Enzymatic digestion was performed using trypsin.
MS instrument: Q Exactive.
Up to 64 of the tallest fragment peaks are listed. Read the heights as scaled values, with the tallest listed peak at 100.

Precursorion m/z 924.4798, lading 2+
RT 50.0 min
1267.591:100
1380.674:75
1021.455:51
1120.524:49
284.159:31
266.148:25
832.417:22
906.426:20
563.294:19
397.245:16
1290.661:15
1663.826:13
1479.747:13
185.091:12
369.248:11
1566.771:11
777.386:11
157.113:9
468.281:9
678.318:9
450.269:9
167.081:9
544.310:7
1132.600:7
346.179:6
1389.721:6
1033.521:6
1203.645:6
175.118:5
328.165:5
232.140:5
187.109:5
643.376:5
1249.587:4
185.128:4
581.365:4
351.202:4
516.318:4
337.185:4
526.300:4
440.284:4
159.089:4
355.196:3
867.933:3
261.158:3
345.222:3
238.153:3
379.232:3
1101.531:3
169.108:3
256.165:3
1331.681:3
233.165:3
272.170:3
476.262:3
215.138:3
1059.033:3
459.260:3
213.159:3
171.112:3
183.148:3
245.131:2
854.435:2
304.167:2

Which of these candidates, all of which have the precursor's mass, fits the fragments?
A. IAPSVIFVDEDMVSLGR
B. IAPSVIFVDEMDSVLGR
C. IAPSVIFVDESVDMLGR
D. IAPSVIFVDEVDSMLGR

The answer is D, IAPSVIFVDEVDSMLGR. Compare the matched b and y ions: 17 for A, 17 for B, 18 for C and 20 for D.

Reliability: 0.99
Fragment assignments:
m/z 175.118: y1
m/z 232.140: y2
m/z 345.222: y3
m/z 476.262: y4
m/z 563.294: y5
m/z 678.318: y6
m/z 777.386: y7
m/z 906.426: y8
m/z 1021.455: y9
m/z 1120.524: y10
m/z 1267.591: y11
m/z 1380.674: y12
m/z 1479.747: y13
m/z 1566.771: y14
m/z 1663.826: y15
m/z 832.417: y15^2
m/z 867.933: y16^2
m/z 185.128: b2
m/z 468.281: b5
m/z 581.365: b6
m/z 1249.587: y11-18
m/z 351.202: b4-18
m/z 450.269: b5-18
m/z 440.284: a5
m/z 167.081: internal PS-18
m/z 171.112: internal LG
m/z 185.091: internal PS
m/z 213.159: internal VI
m/z 233.165: internal IF-28
m/z 245.131: internal ML
m/z 261.158: internal IF
m/z 266.148: internal PSV-18
m/z 284.159: internal PSV
m/z 355.196: internal APSV
m/z 397.245: internal PSVI
m/z 544.310: internal PSVIF
m/z 643.376: internal PSVIFV